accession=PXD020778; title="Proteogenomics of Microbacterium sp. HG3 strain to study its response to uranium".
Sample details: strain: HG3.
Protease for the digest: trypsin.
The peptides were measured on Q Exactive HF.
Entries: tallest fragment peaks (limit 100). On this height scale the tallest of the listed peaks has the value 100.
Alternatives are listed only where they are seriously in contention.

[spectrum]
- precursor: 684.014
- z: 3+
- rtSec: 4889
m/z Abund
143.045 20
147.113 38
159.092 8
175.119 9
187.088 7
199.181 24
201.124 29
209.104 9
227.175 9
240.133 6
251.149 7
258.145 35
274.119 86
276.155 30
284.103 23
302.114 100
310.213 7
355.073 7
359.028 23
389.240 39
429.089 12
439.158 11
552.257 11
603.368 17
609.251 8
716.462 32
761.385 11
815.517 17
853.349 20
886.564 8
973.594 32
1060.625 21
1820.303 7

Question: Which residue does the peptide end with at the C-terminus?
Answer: Lysine, i.e. K.

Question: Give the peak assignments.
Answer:
147.113	y1
159.092	Imm-W
199.181	internal-IL-CO
209.104	internal-HA
227.175	internal-IL
251.149	internal-IH
258.145	y2-H2O
274.119	a2
276.155	y2
284.103	b2-H2O
302.114	b2
389.240	y3
439.158	internal-HADD
552.257	b4
603.368	y5
609.251	b11-H2O 2+
716.462	y6
815.517	y7
853.349	b7
886.564	y8
973.594	y9
1060.625	y10

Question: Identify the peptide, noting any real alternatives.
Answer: DWIHADDHSSAVLTILEK, firm

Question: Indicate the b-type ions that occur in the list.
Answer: b2, b4 and b7.

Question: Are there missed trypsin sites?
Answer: No, none.

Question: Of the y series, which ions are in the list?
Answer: y1, y2, y3, y5, y6, y7, y8, y9 and y10.